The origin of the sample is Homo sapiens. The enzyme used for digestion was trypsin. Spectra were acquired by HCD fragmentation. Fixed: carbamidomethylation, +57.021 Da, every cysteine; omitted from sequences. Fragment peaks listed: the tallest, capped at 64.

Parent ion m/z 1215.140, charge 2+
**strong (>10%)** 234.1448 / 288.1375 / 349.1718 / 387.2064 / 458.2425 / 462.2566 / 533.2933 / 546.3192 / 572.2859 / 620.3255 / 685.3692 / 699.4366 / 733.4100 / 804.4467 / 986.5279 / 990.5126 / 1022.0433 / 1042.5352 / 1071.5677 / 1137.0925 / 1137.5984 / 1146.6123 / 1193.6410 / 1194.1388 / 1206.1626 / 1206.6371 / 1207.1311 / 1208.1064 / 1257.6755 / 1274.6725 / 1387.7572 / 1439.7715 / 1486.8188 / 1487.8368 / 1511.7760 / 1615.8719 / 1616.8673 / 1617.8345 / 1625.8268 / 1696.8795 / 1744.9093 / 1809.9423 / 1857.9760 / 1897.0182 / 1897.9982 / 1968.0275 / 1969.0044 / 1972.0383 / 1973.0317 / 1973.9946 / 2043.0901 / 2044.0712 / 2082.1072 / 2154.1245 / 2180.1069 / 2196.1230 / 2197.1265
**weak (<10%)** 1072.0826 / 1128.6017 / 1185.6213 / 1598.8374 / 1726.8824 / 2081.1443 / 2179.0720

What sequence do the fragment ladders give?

Since the precursor at m/z 1215.140 has charge 2+, its neutral mass is 2428.265 Da.

y ladder, starting at 19.018 for water plus a proton, read from the C-terminus:
y2 234.1448: +215.1270 = a gap (could be K + S, in either order)
y3 349.1718: +115.0270 = D
y4 462.2566: +113.0848 = L/I
y5 533.2933: +71.0367 = A
y6 620.3255: +87.0322 = S
y7 733.4100: +113.0845 = L/I
y8 804.4467: +71.0367 = A
y? 990.5126: +186.0659 = a gap (could be W, or A + D, or E + G, in either order)
y? 1146.6123: +156.0997 = R
y? 1274.6725: +128.0602 = Q
y? 1387.7572: +113.0847 = L/I
y? 1486.8188: +99.0616 = V
y? 1615.8719: +129.0531 = E
y? 1744.9093: +129.0374 = E
y? 1857.9760: +113.0667 = L/I
y? 1972.0383: +114.0623 = N
y? 2043.0901: +71.0518 = A
Taking the last y ion from MH+ leaves 386.18 = a gap that this step does not resolve

b ladder, read from the N-terminal end, beginning with a proton (1.007):
b2 288.1375: +287.1302 = a gap (could be M + R, or T + W, in either order)
b3 387.2064: +99.0689 = V
b4 458.2425: +71.0361 = A
b5 572.2859: +114.0434 = N
b6 685.3692: +113.0833 = L/I
b? 1042.5352: +357.1660 = a gap that this step does not resolve
b? 1439.7715: +397.2363 = a gap that this step does not resolve
b? 1625.8268: +186.0553 = a gap (could be A + D, or E + G, in either order)
b? 1696.8795: +71.0527 = A
b? 1968.0275: +271.1480 = a gap (could be D + R, in either order)
b? 2196.1230: +228.0955 = a gap (could be D + L/I, or E + V, or M + P, or N + N, in either order)
Last b ion to whole peptide (MH+, less water): 215.14 = a gap (could be K + S, in either order)

Combined: <gap 287.1302>VANLEEVLQR<gap 186.0553>ALSALD<gap 215.1270>. These steps give only the mass of each gap. Each L may be isoleucine.

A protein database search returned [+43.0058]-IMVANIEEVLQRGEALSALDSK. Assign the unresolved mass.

287.1302 = [+43.0058]-IM (calculated 287.130)
186.0553 = GE (calculated 186.064)
215.1270 = SK (calculated 215.127)
Calculated mass 2428.263 Da; observed 2428.265 Da.

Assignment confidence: confident, 99%
Marked peaks: y2 234.1448, b2 288.1375, y3 349.1718, b3 387.2064, b4 458.2425, y4 462.2566, y5 533.2933, b5 572.2859, y6 620.3255, b6 685.3692, y7 733.4100, y8 804.4467, y18^2+ 986.5279, y10 990.5126, y19^2+ 1022.0433, b9 1042.5352, y20^2+ 1071.5677, y11-H2O 1128.6017, y21^2+ 1137.0925, b10-H2O 1137.5984, y11 1146.6123, prec-NH3^2+ 1206.6371, prec-NH3^2+ M+1 1207.1311, y12 1274.6725, y13 1387.7572, b12 1439.7715, y14 1486.8188, y15-NH3 1598.8374, y15 1615.8719, y15 M+1 1616.8673, b14 1625.8268, b15 1696.8795, y16-H2O 1726.8824, y16 1744.9093, b16 1809.9423, y17 1857.9760, b18 1968.0275, y18 1972.0383, y18 M+1 1973.0317, y19 2043.0901, b20 2196.1230, b20 M+1 2197.1265